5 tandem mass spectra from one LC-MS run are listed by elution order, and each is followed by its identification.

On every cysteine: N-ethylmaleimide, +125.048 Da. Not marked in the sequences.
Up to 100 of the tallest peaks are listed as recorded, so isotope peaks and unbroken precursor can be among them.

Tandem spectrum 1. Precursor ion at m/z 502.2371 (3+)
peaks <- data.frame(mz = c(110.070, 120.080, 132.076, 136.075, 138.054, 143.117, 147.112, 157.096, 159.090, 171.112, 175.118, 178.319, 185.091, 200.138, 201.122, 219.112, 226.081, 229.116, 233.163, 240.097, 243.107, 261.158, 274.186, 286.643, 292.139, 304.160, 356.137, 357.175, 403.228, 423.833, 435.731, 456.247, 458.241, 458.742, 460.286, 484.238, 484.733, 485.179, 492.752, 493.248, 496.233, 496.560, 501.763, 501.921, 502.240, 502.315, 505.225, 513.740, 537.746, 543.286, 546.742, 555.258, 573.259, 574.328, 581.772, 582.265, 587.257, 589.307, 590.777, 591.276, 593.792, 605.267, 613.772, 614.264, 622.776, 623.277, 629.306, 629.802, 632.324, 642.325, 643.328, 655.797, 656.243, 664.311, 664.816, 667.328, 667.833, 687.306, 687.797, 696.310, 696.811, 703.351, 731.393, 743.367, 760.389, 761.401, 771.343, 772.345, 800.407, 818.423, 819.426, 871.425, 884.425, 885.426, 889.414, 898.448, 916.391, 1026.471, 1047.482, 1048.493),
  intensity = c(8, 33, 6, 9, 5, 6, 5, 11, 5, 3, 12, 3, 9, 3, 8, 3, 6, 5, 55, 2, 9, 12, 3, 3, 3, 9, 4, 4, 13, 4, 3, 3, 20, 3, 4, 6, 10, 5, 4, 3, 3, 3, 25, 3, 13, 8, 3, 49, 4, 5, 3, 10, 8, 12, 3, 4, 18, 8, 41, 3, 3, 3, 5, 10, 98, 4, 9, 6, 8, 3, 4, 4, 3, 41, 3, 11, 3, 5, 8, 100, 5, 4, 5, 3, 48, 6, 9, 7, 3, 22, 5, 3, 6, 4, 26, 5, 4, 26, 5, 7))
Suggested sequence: LFAM(ox)HEGNWVER, probability 0.99
Labelled peaks: 110.070 immonium H; 120.080 immonium F; 159.090 immonium W; 175.118 y1; 201.122 int VE-CO; 219.112 int FA; 229.116 int VE; 233.163 a2; 261.158 b2; 286.643 y4-NH3 2+; 304.160 y2; 356.137 int AM(ox)H; 403.228 y3; 485.179 int AM(ox)HE; 496.233 p-H2O 3+; 496.560 p-NH3 3+; 502.240 p 3+; 505.225 y8-NH3 2+; 513.740 y8 2+; 555.258 y9-CH4SO 2+; 587.257 y9 2+; 589.307 y4; 590.777 y10-CH4SO 2+; 591.276 y10-CH4SO 2+ isotope; 613.772 y10-H2O 2+; 614.264 y10-NH3 2+; 622.776 y10 2+; 623.277 y10 2+ isotope; 664.311 y11-CH4SO 2+; 664.816 y11-CH4SO 2+ isotope; 687.306 y11-H2O 2+; 687.797 y11-NH3 2+; 696.310 y11 2+; 696.811 y11 2+ isotope; 703.351 y5; 889.414 y7; 916.391 b8; 1026.471 y8

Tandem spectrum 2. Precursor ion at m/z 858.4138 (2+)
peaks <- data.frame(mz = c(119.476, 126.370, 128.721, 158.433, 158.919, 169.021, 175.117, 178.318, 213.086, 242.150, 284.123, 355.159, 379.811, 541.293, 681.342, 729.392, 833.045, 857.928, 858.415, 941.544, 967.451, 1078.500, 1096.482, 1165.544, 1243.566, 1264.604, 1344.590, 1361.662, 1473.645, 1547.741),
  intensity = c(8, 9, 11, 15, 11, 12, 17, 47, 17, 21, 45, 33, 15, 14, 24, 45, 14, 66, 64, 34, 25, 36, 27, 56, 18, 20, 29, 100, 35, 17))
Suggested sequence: APDAPVSGEVQFEVDR, probability 0.90
Labelled peaks: 175.117 y1; 213.086 int PD; 284.123 b3; 355.159 b4; 681.342 y12 2+; 858.415 p 2+; 1078.500 y9; 1165.544 y10; 1264.604 y11; 1361.662 y12; 1547.741 y14

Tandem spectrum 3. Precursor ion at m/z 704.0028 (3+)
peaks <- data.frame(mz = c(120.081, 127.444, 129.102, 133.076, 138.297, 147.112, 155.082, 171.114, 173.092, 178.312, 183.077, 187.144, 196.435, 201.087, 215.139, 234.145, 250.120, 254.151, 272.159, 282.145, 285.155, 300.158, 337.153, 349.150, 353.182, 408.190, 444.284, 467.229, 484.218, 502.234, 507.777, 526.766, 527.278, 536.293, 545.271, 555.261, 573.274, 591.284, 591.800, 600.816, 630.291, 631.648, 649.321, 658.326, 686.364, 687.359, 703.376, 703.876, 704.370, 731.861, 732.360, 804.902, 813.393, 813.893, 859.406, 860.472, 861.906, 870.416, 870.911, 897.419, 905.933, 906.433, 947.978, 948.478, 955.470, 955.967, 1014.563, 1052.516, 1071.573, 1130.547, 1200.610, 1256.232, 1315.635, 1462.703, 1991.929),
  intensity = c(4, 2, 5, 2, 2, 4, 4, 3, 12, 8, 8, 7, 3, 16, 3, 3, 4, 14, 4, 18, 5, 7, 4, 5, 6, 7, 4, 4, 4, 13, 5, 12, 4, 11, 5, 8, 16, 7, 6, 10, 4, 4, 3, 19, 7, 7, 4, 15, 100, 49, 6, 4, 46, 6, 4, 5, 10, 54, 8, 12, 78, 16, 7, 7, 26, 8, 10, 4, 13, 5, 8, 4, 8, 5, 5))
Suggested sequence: EAVANYFDEGPGGNWRISK, probability 0.99
Labelled peaks: 120.081 immonium F; 129.102 y1-H2O; 147.112 y1; 155.082 int GP; 171.114 int AV; 173.092 a2; 183.077 b2-H2O; 201.087 b2; 234.145 y2; 272.159 a3; 282.145 b3-H2O; 285.155 int VAN; 300.158 b3; 349.150 int ANY; 353.182 b4-H2O; 467.229 b5-H2O; 507.777 y9 2+; 527.278 y10-H2O 2+; 536.293 y10 2+; 591.800 y11-H2O 2+; 600.816 y11 2+; 630.291 b6-H2O; 649.321 y12-H2O 2+; 658.326 y12 2+; 731.861 y13 2+; 732.360 y13 2+ isotope; 813.393 y14 2+; 813.893 y14 2+ isotope; 860.472 y7; 861.906 y15-NH3 2+; 870.416 y15 2+; 870.911 y15 2+ isotope; 897.419 y16-NH3 2+; 905.933 y16 2+; 906.433 y16 2+ isotope; 955.470 y17 2+; 955.967 y17 2+ isotope; 1014.563 y9; 1071.573 y10; 1200.610 y11; 1315.635 y12; 1462.703 y13

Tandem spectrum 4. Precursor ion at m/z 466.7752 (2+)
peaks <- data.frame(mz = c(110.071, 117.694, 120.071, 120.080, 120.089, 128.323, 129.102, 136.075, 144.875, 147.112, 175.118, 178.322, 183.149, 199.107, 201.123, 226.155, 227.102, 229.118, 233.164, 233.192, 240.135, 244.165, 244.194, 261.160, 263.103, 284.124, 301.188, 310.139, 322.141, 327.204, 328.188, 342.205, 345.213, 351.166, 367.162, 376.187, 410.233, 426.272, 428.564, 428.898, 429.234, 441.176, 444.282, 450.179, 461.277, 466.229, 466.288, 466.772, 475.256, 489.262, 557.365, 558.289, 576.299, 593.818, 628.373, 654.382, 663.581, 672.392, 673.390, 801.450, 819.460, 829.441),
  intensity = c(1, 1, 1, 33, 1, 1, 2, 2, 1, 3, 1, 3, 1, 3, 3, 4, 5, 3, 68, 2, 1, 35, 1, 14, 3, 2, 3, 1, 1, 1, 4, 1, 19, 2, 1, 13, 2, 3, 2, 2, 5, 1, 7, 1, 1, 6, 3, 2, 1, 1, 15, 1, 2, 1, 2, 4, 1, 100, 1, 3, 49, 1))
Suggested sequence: LFDLVTPK, probability 0.99
Labelled peaks: 120.080 immonium F; 129.102 y1-H2O; 147.112 y1; 199.107 int TP; 201.123 int VT; 226.155 y2-H2O; 229.118 int DL; 233.164 a2; 244.165 y2; 261.160 b2; 263.103 int FD; 327.204 y3-H2O; 328.188 y3-NH3; 345.213 y3; 376.187 b3; 410.233 y7 2+; 426.272 y4-H2O; 429.234 int DLVT; 444.282 y4; 466.772 p 2+; 475.256 int FDLV; 557.365 y5; 654.382 y6-H2O; 672.392 y6; 673.390 y6 isotope; 801.450 y7-H2O; 819.460 y7

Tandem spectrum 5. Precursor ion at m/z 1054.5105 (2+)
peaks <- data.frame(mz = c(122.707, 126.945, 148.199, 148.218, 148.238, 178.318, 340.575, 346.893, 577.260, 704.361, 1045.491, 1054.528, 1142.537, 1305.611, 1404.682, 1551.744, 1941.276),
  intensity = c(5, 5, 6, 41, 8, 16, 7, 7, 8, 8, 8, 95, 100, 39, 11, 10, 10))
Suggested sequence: LLSNEFVYPPDGLEANSDK, probability 0.90
Labelled peaks: 704.361 b6; 1045.491 y10; 1054.528 p 2+; 1142.537 y11; 1305.611 y12; 1404.682 y13; 1551.744 y14

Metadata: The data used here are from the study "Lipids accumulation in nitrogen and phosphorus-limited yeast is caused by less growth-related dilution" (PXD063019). Species listed for the study: Yarrowia lipolytica and Rhodotorula toruloides. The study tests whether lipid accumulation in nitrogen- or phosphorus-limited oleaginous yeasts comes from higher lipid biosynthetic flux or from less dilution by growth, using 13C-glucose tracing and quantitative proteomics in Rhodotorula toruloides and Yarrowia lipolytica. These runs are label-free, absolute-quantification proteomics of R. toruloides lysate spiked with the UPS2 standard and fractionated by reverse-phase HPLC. The sample: strain: IFO0880; material: cells; method: label-free data-dependent acquisition, Orbitrap Fusion Lumos. Digestion protease: trypsin. Fragmentation: HCD.